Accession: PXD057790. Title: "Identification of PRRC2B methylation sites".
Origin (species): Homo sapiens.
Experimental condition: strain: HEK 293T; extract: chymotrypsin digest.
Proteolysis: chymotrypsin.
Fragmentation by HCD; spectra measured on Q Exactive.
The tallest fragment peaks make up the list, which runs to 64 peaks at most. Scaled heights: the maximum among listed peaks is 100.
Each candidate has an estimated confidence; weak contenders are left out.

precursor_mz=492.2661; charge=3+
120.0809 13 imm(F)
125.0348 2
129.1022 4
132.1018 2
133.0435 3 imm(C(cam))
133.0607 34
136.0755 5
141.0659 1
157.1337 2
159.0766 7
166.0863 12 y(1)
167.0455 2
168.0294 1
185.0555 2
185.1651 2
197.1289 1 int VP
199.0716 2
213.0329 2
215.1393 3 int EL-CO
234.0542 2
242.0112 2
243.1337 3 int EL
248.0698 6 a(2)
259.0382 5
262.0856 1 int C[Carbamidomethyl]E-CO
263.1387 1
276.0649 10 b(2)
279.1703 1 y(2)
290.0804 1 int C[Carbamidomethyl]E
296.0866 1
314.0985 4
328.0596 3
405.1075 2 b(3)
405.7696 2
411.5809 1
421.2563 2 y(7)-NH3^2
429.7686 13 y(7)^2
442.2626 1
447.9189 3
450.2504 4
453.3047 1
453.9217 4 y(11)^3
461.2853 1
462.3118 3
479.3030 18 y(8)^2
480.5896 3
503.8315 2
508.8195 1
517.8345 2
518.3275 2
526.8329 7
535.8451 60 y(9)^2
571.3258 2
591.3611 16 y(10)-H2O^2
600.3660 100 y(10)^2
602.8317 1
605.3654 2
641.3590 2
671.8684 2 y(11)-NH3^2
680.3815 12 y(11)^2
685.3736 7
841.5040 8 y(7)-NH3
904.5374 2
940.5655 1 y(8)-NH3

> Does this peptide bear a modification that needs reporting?
Yes (carbamidomethylation on C2).

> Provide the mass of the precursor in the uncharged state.
Neutral mass: 1473.776 Da; formula: (m/z − 1.00728) × 3.

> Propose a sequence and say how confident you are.
DC[Carbamidomethyl]ELVPRRVAIF, high